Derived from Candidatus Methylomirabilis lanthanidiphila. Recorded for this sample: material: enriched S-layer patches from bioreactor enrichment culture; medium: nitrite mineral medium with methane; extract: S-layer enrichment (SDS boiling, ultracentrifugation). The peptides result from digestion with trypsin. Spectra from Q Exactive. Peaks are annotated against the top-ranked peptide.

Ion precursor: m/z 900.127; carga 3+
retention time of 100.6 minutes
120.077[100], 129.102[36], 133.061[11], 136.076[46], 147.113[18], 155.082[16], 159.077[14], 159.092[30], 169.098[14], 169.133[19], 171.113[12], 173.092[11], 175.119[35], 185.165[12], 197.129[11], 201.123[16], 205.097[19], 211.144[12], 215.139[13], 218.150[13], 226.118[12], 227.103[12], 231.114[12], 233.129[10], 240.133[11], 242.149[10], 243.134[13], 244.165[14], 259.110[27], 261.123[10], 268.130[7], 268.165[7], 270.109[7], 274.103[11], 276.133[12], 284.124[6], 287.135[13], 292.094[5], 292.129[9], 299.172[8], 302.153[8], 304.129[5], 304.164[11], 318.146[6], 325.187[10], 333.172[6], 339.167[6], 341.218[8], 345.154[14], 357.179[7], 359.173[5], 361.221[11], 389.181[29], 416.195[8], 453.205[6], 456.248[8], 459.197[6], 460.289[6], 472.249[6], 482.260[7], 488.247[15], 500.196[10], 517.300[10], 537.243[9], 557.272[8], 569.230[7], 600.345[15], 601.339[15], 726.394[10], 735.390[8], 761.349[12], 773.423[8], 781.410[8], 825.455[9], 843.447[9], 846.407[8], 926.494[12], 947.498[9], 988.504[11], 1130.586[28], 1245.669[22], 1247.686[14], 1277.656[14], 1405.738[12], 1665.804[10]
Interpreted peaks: 175.119 (y1), 361.221 (y3), 460.289 (y4), 299.172 (y5^2), 726.394 (y6), 825.455 (y7), 926.494 (y8), 1130.586 (y10), 1277.656 (y11), 1405.738 (y12), 205.097 (b2), 276.133 (b3), 345.154 (b4-H2O), 416.195 (b5-H2O), 287.135 (internal-GASA), 341.218 (internal-QVL), 389.181 (internal-PYQ), 488.247 (internal-PYQV), 136.076 (imm. Y)
Peptide: FGASAPYQVLMQQFGFTVEHVVSR, 0.99
PTMs: none
Protein: Transketolase (MELA_00427, A0A564ZFX7)
Order taken from the database: F1-G2, S4-Q12, G15-F16, V22-S23